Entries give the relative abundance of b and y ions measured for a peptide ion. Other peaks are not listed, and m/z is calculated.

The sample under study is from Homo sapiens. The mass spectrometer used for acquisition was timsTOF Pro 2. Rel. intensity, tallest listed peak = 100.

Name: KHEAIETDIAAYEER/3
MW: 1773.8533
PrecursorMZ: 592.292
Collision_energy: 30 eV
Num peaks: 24
304.162 31 y2
354.687 24 b6++
395.204 15 b3
405.211 18 b7++
433.204 19 y3
462.725 68 b8++
466.241 19 b4
519.267 22 b9++
554.785 18 b10++
579.325 23 b5
596.267 100 y4
667.305 90 y5
671.836 12 b12++
708.367 5 b6
738.342 50 y6
809.415 5 b7
851.426 21 y7
924.442 23 b8
966.453 15 y8
1037.526 25 b9
1067.500 8 y9
1108.563 19 b10
1179.600 23 b11
1196.543 9 y10

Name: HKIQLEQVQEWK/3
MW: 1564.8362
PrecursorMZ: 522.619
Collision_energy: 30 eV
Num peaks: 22
266.161 45 b2
333.192 36 y2
375.219 58 b6++
379.245 66 b3
439.248 44 b7++
462.235 63 y3
488.782 46 b8++
507.304 90 b4
590.293 84 y4
617.333 100 b10++
620.388 12 b5
689.362 76 y5
714.896 12 y11++
749.430 25 b6
817.420 62 y6
877.489 13 b7
946.463 49 y7
976.557 71 b8
1059.547 33 y8
1104.616 38 b9
1187.605 67 y9
1300.690 38 y10

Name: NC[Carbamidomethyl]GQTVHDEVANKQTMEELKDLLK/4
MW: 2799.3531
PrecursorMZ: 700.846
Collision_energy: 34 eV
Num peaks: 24
275.081 26 b2
460.161 70 b4
488.308 63 y4
521.206 54 b9++
559.810 12 y9++
561.209 86 b5
610.334 73 y10++
616.403 29 y5
674.363 83 y11++
727.328 50 b13++
729.487 15 y6
738.411 33 y12++
795.432 32 y13++
830.951 62 y14++
858.529 37 y7
987.572 58 y8
1002.520 58 y17++
1071.049 76 y18++
1118.613 100 y9
1120.583 61 y19++
1211.511 12 b11
1219.660 33 y10
1325.554 12 b12
1347.719 46 y11

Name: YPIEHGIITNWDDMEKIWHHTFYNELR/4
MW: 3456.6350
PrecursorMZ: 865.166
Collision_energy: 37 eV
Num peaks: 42
288.203 58 y2
374.207 19 b3
417.246 9 y3
462.253 21 b8++
471.738 48 y7++
503.250 36 b4
512.777 42 b9++
531.289 18 y4
540.267 95 y8++
569.798 35 b10++
608.797 40 y9++
662.838 50 b11++
694.352 40 y5
701.836 45 y10++
720.351 23 b12++
758.378 75 y11++
777.865 47 b13++
810.414 34 b7
822.426 54 y12++
841.420 49 y6
886.947 50 y13++
907.906 28 b15++
923.499 50 b8
942.468 84 y7
952.467 32 y14++
971.954 26 b16++
1009.981 23 y15++
1024.546 34 b9
1067.494 83 y16++
1079.527 36 y8
1121.536 31 b18++
1138.589 58 b10
1160.534 60 y17++
1190.065 100 b19++
1216.586 30 y9
1217.555 53 y18++
1258.594 26 b20++
1268.079 9 y19++
1324.668 8 b11
1402.665 29 y10
1439.695 8 b12
1554.722 19 b13

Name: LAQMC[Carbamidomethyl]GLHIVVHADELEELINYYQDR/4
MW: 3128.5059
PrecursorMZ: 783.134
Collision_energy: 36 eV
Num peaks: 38
290.146 8 y2
313.187 46 b3
418.204 19 y3
429.691 15 y6++
444.228 7 b4
456.215 10 b8++
486.233 10 y7++
512.757 14 b9++
581.268 100 y4
604.258 8 b5
661.280 8 b6
680.355 4 b12++
715.873 8 b13++
744.331 43 y5
773.387 18 b14++
774.364 10 b7
837.908 44 b15++
858.374 97 y6
894.450 32 b16++
911.423 17 b8
954.442 4 y15++
958.971 23 b17++
971.458 17 y7
1023.493 93 b18++
1024.507 34 b9
1080.035 83 b19++
1084.542 19 y8
1110.053 22 y18++
1123.575 21 b10
1136.577 13 b20++
1193.598 35 b21++
1213.585 22 y9
1222.644 17 b11
1343.650 4 y22++
1359.702 9 b12
1409.170 4 y23++
1430.740 18 b13
1545.766 4 b14

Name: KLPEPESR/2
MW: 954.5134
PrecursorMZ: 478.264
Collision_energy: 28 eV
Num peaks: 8
262.151 16 y2
339.239 7 b3
391.194 9 y3
468.282 2 b4
488.246 69 y4
617.289 13 y5
714.342 100 y6
827.426 10 y7

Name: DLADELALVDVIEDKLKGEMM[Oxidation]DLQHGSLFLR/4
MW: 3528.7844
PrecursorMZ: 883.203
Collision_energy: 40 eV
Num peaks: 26
229.118 11 b2
288.203 53 y2
300.155 21 b3
415.182 100 b4
415.238 54 y7++
435.271 49 y3
535.809 36 y9++
544.225 29 b5
635.388 59 y5
657.309 82 b6
692.409 53 y6
728.346 13 b7
732.360 13 y12++
825.392 62 y14++
829.468 38 y7
940.499 47 b9
945.982 12 y16++
957.526 23 y8
1067.543 35 y18++
1070.611 26 y9
1132.064 61 y19++
1188.606 63 y20++
1295.654 12 y22++
1345.188 41 y23++
1396.721 32 b13
1649.777 23 y14

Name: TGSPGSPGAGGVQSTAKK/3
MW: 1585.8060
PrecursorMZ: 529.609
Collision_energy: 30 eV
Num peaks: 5
550.807 100 y12++
662.383 20 y6
769.348 48 b10
1100.606 8 y12
1244.659 8 y14

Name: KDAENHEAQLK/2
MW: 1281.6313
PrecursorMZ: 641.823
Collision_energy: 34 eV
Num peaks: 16
315.166 100 b3
388.255 30 y3
444.209 32 b4
459.293 68 y4
558.252 47 b5
588.335 71 y5
695.311 13 b6
725.394 53 y6
824.353 27 b7
839.437 33 y7
895.390 28 b8
968.480 11 y8
1023.449 56 b9
1039.517 49 y9
1136.533 58 b10
1154.544 67 y10